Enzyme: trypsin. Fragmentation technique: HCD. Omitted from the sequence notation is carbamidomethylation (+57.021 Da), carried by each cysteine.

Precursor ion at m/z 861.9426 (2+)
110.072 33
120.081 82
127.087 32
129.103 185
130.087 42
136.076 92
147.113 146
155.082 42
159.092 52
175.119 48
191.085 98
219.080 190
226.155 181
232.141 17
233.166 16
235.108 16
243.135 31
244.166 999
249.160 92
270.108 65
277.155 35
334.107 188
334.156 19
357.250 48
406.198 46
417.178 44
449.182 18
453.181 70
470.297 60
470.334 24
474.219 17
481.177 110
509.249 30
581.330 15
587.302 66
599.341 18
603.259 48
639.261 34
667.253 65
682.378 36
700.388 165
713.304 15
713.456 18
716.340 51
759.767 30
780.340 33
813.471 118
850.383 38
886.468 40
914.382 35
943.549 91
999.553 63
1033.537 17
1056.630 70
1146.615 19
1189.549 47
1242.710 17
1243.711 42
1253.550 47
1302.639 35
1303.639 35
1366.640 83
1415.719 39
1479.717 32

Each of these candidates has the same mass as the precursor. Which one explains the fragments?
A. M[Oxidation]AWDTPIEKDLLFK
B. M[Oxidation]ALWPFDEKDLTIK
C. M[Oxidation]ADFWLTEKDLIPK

C = M[Oxidation]ADFWLTEKDLIPK.

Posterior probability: 0.99
Identified fragments:
- y2, 244.166
- b2, 219.080
- b3, 334.107
- y1-H2O, 129.103
- y2-H2O, 226.155
- y1, 147.113
- b4, 481.177
- a2, 191.085
- y8, 943.549
- b11, 1366.640
- Imm-F, 120.081
- a4, 453.181
- y9, 1056.630
- b5, 667.253
- b3-CH4SO, 270.108
- KDLI internal, 470.297
- Imm-W, 159.092
- b6-CH4SO, 716.340
- b5-CH4SO, 603.259
- y3, 357.250
- b10, 1253.550
- b10-CH4SO, 1189.549
- b4-CH4SO, 417.178
- y1-NH3, 130.087
- b2-CH4SO, 155.082
- b12-CH4SO, 1415.719
- b11-CH4SO iso1, 1303.639
- b11-CH4SO, 1302.639
- a5, 639.261
- b6, 780.340
- b12, 1479.717
- y4, 470.334
- FW internal, 334.156
- DFW internal, 449.182
- y6, 713.456
- TEKD internal, 474.219
- y10, 1242.710